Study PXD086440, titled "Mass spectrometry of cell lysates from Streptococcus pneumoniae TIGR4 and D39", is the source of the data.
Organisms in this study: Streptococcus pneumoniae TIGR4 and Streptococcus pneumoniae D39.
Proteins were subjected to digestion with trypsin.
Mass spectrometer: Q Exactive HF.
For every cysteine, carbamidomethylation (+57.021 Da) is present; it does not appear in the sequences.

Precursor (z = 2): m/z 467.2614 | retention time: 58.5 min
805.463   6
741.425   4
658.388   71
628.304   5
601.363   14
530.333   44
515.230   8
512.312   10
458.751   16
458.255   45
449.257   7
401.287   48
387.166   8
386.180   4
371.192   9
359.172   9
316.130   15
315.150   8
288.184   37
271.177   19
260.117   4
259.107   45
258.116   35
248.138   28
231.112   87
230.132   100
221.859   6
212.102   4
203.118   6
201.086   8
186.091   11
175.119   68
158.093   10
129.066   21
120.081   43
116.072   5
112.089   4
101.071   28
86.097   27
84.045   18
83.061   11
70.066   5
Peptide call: QFGAEILR - near certain, 99%
Chemical formula: C42H68N12O12
Precursor error: +0.3 ppm
Bond coverage: 6 of 7
Protein match: Isoleucine--tRNA ligase (ileS, Q04JB0)
Location: 612-619
Neutral mass: 932.508 Da
Residues whose order the peaks leave open: none
Matched peaks: 84.05 = immonium E-H2O, 86.10 = immonium L/I, 101.07 = a(1), 120.08 = immonium F, 129.07 = internal GA, 158.09 = y(1)-NH3, 175.12 = y(1), 201.09 = internal AE, 248.14 = a(2), 259.11 = b(2)-NH3, 271.18 = y(2)-NH3, 315.15 = b(3)-H2O, 316.13 = b(3)-NH3, 371.19 = internal GAEI, 386.18 = b(4)-H2O, 387.17 = b(4)-NH3, 401.29 = y(3), 458.26 = prec-H2O++, 458.75 = prec-NH3++, 512.31 = y(4)-H2O, 515.23 = b(5)-H2O, 530.33 = y(4), 601.36 = y(5), 628.30 = b(6)-H2O, 658.39 = y(6), 805.46 = y(7)